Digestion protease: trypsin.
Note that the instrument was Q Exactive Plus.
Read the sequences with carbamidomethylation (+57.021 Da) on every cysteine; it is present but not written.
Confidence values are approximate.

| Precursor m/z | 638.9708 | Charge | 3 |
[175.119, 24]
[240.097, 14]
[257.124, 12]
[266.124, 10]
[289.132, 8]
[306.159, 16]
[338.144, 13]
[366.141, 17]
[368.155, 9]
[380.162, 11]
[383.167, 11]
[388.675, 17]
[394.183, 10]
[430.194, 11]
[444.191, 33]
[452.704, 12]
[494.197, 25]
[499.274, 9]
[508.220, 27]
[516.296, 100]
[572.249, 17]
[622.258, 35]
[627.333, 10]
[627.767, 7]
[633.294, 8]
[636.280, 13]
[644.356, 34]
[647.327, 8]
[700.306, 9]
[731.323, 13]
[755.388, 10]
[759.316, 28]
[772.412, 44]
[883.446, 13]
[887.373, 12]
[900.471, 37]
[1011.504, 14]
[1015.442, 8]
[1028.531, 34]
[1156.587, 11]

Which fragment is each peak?
175.119 y1 +R | 306.159 y2 +M | 516.296 y4 +PI | 644.356 y5 +Q | 772.412 y6 +Q | 900.471 y7 +Q | 1028.531 y8 +Q | 1156.587 y9 +Q | 647.327 y10++ +H | 366.141 b3 +(ac)-ADH | 494.197 b4 +Q | 622.258 b5 +Q | 759.316 b6 +H | 380.162 b6++ | 887.373 b7 +Q | 444.191 b7++ | 1015.442 b8 +Q | 508.220 b8++ | 572.249 b9++ +Q | 636.280 b10++ +Q | 700.306 b11++ +Q | 289.132 y2-NH3 | 499.274 y4-NH3 | 627.333 y5-NH3 | 755.388 y6-NH3 | 883.446 y7-NH3 | 1011.504 y8-NH3 | 627.767 b10-NH3++ | 338.144 a3 | 731.323 a6 | 633.294 p-NH3+++ | 257.124 QQ internal | 266.124 HQ internal | 394.183 HQQ internal

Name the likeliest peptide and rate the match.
{"(ac)-ADHQQHQQQQQPIMR": "99%"}